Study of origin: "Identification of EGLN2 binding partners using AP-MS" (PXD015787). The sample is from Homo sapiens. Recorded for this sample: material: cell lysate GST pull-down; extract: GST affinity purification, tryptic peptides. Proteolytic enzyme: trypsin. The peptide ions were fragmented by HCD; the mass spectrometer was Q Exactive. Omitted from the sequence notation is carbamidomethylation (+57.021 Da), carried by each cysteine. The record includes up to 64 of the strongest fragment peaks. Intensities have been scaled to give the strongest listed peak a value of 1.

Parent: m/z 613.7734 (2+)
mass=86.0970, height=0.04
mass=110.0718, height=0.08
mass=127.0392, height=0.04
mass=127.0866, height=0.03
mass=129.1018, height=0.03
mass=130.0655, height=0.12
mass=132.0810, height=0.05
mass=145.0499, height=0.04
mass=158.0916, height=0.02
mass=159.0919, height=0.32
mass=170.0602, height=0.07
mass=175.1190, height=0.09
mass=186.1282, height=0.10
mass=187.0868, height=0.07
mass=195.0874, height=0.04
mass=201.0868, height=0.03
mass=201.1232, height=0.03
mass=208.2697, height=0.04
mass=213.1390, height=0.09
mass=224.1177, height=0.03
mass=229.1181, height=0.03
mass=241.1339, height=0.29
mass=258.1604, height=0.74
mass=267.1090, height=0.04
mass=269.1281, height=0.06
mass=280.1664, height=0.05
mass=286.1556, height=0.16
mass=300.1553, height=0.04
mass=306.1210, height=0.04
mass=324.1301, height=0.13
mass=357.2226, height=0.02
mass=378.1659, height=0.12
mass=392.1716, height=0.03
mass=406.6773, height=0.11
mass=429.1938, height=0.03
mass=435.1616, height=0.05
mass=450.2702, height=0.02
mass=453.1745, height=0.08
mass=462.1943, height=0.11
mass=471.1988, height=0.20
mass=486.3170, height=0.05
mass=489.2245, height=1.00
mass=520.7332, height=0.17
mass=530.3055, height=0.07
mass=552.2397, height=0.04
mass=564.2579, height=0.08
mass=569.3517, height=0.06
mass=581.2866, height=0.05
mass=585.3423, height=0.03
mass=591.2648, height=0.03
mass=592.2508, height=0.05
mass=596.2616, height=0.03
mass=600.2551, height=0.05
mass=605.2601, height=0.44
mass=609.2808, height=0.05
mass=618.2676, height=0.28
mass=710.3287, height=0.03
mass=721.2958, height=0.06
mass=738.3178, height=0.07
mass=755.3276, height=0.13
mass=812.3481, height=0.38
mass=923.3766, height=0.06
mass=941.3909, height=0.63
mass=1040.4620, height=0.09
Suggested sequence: WVEGHEPGCR
Match probability: 99%
Modifications: only the fixed ones
Elemental formula: C52H75N17O16S
Precursor error: +2.0 ppm
Matched intensity: 76%
Bond coverage: 8 of 9
Protein match: Prolyl hydroxylase EGLN2 (EGLN2, Q96KS0)
Location: 242-251
Peptide ends: one end was not made by the enzyme
Order not fixed by the main ion series: G8-C9
Matched peaks:
110.0718,imm. H
158.0916,y1-NH3
159.0919,imm. W
175.1190,y1
195.0874,GH internal
201.1232,VE-CO internal
229.1181,VE internal
258.1604,a2
267.1090,HE internal
286.1556,b2
306.1210,EGH-H2O internal
324.1301,EGH internal
378.1659,y6^2+
392.1716,y3
406.6773,y7^2+
453.1745,EGHE internal
462.1943,y8-H2O^2+
471.1988,y8^2+
489.2245,y4
520.7332,y9^2+
581.2866,a5
591.2648,b5-H2O
600.2551,y5-H2O
605.2601,precursor-NH3^2+
609.2808,b5
618.2676,y5
710.3287,a6
738.3178,b6
755.3276,y6
812.3481,y7
923.3766,y8-H2O
941.3909,y8
1040.4620,y9